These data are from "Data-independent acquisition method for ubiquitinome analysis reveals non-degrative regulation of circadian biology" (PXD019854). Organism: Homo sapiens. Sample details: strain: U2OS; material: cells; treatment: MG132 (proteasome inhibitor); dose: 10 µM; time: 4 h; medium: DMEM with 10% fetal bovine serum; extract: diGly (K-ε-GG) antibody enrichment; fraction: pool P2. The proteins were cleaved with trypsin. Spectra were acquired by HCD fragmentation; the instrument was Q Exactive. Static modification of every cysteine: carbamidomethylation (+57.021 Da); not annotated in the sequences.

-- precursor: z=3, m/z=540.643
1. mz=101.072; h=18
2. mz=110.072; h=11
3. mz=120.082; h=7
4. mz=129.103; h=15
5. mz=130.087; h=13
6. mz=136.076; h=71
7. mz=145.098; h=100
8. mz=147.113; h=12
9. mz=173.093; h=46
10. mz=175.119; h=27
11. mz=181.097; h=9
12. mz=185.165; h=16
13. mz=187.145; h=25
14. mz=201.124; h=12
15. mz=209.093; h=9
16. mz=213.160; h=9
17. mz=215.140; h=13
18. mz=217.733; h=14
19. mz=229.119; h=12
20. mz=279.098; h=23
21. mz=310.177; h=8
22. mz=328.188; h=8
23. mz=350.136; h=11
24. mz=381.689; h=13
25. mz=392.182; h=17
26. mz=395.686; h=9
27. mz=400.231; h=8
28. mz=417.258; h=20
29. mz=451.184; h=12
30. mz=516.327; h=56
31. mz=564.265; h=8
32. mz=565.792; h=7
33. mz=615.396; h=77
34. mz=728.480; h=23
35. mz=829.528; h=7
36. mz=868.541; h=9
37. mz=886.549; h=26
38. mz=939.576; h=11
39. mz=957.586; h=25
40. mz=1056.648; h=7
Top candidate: TAYDIVAGTIVVK[GG]R
How sure: 0.99
Chemical formula: C72H122N20O22
Monoisotopic mass: 1618.9043 Da
Intensity explained: 82%
Bonds covered: 11 of 13
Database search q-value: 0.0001
Protein: Protein FAM8A1 (FAM8A1, Q9UBU6)
Location: 396-409
Neutral mass: 1618.907 Da
Residues whose order the peaks leave open: T1-A2, Y3-D4
Assignments:
mz,ion
136.076,Y immonium
145.098,a2
173.093,b2
175.119,y1
185.165,internal-IV-CO
187.145,internal-TI-CO
201.124,internal-DI-CO
213.160,internal-IV
215.140,internal-TI
229.119,internal-DI
279.098,internal-YD
328.188,internal-DIV
350.136,internal-AYD
392.182,internal-YDI
400.231,y2-NH3
417.258,y2
451.184,b4
516.327,y3
564.265,b5
615.396,y4
728.480,y5
829.528,y6
868.541,y7-H2O
886.549,y7
939.576,y8-H2O
957.586,y8
1056.648,y9